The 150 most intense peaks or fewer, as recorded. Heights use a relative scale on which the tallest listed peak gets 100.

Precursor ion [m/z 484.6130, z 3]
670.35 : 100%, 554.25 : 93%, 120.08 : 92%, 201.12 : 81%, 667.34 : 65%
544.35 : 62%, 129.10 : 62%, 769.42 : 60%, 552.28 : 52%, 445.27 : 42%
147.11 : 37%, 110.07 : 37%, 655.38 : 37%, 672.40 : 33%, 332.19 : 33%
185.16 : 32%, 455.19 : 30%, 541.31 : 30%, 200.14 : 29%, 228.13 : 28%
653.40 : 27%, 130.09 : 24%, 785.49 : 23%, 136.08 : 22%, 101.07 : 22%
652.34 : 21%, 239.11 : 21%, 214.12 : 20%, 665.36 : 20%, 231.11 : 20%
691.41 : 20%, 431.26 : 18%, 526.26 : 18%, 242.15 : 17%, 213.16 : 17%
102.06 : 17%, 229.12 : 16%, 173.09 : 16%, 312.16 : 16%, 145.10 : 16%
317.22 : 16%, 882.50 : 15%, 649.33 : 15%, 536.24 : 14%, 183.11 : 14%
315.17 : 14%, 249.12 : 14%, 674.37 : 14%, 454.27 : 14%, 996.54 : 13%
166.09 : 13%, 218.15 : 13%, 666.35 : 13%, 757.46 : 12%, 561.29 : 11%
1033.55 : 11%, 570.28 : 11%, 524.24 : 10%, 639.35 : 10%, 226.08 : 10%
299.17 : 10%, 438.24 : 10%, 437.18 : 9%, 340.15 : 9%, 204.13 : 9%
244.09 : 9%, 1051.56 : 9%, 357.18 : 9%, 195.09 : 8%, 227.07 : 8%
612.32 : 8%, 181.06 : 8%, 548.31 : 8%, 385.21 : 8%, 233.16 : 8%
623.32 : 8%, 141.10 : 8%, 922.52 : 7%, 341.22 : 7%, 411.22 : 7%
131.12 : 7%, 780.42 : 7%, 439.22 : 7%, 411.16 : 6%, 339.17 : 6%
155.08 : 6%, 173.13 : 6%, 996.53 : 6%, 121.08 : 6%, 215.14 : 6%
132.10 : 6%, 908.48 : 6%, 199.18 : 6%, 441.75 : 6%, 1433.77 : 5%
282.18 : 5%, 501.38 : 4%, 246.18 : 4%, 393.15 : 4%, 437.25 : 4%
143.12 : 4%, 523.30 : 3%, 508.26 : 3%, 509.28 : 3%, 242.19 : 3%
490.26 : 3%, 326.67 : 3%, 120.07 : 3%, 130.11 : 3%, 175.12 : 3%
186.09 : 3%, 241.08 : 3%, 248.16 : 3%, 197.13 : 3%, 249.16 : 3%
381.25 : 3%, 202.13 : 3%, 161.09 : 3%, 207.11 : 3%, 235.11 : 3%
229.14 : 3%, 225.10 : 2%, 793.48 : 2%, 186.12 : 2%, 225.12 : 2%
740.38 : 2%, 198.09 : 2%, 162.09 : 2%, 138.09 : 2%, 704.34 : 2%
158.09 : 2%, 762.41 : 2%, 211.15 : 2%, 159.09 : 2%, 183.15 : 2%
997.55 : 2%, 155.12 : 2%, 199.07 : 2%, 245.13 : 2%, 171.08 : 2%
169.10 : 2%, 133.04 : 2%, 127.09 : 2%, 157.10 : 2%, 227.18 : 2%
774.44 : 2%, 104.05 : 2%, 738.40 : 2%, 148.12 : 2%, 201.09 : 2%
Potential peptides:
- HTTDVILQVINAK [99%]
Formula: C64H110N18O20
Calculated monoisotopic mass: 1450.8144 Da
Backbone bonds with an ion: 10 of 12
Protein match: PH domain-containing protein (NEMVEDRAFT_v1g239456, A7RMV2)
Residues whose order the peaks leave open: H1-T2, T3-D4
Peak labels: 101.07 -> Q immonium, 110.07 -> H immonium, 129.10 -> y1-18, 130.09 -> y1-17, 130.11 -> y1-18 isotope, 147.11 -> y1, 148.12 -> y1 isotope, 200.14 -> y2-18, 201.12 -> y2-17, 202.13 -> y2-17 isotope, 218.15 -> y2, 239.11 -> b2, 299.17 -> int INA, 315.17 -> y3-17, 332.19 -> y3, 341.22 -> int LQV, 437.18 -> b4-18, 445.27 -> y4, 455.19 -> b4, 526.26 -> a5, 536.24 -> b5-18, 544.35 -> y5, 554.25 -> b5, 639.35 -> a6, 649.33 -> b6-18, 655.38 -> y6-17, 667.34 -> b6, 672.40 -> y6, 762.41 -> b7-18, 780.42 -> b7, 785.49 -> y7, 908.48 -> b8

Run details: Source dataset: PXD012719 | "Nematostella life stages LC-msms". Material from Nematostella vectensis was analysed. Digestion was done with trypsin. Measured on Q Exactive. Note that fragments of known charge are reported as if singly charged.